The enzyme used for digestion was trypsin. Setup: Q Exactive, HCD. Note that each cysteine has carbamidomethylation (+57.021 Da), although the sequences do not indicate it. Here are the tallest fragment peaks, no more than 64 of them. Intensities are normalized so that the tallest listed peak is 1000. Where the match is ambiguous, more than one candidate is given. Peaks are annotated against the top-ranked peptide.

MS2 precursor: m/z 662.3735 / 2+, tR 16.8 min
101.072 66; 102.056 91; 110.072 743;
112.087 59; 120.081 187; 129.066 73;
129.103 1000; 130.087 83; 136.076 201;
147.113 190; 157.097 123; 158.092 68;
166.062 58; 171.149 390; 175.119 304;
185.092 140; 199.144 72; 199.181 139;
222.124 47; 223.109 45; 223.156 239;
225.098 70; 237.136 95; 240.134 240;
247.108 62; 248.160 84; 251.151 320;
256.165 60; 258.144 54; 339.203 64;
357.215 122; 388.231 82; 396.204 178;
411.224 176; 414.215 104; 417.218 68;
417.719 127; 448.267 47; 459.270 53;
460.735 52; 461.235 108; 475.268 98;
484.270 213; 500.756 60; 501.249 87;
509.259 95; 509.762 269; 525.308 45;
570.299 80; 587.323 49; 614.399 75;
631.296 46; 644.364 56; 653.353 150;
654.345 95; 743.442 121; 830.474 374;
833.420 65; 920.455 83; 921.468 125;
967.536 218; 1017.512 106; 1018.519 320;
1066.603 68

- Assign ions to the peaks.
  imm Q 101.072; a1 102.056; imm H 110.072; imm R-NH3 112.087; y1-NH3 158.092; y1 175.119; b2-H2O 240.134; b2 258.144; b3-H2O 339.203; b3 357.215; b7-H2O²⁺ 396.204; y8-H2O²⁺ 475.268; y8²⁺ 484.270; y5 614.399; y6 743.442; y7 830.474; y8 967.536; y9 1066.603

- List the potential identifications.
  EKVHSEVVQIR
Posterior probability: 99%
Other possibilities: none found

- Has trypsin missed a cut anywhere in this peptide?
  The number of missed sites is 1: after K2.

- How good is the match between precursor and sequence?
  The computed m/z is 662.3726; the error is therefore +1.4 ppm.